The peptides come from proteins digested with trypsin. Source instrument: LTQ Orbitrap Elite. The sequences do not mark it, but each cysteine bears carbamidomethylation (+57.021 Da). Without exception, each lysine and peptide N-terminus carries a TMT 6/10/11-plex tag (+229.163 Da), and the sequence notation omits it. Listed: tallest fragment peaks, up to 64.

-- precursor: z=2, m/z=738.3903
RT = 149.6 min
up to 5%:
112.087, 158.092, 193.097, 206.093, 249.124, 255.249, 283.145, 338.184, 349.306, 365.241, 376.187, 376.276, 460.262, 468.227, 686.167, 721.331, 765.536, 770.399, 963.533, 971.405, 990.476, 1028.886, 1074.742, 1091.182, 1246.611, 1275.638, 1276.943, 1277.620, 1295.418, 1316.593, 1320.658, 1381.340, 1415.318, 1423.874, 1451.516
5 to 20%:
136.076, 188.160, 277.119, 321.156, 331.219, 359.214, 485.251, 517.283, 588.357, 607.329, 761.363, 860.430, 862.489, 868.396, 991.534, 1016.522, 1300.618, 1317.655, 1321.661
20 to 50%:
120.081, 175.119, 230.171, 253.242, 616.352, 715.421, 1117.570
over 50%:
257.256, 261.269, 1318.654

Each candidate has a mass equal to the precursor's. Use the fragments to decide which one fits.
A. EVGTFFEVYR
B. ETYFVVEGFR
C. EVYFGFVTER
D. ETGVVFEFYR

D, which is ETGVVFEFYR. Matched b and y fragment ions: 6 for A, 7 for B, 3 for C and 14 for D.

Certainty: 0.99
Ions assigned:
m/z 112.087: imm R-NH3
m/z 120.081: imm F
m/z 136.076: imm Y
m/z 158.092: y1-NH3
m/z 175.119: y1
m/z 230.171: tag ion
m/z 321.156: y2-NH3
m/z 331.219: a1
m/z 338.184: y2
m/z 359.214: b1
m/z 376.187: internal VFE
m/z 460.262: b2
m/z 468.227: y3-NH3
m/z 485.251: y3
m/z 517.283: b3
m/z 588.357: a4
m/z 616.352: b4
m/z 715.421: b5
m/z 761.363: y5
m/z 860.430: y6
m/z 862.489: b6
m/z 963.533: a7
m/z 991.534: b7
m/z 1016.522: y8
m/z 1117.570: y9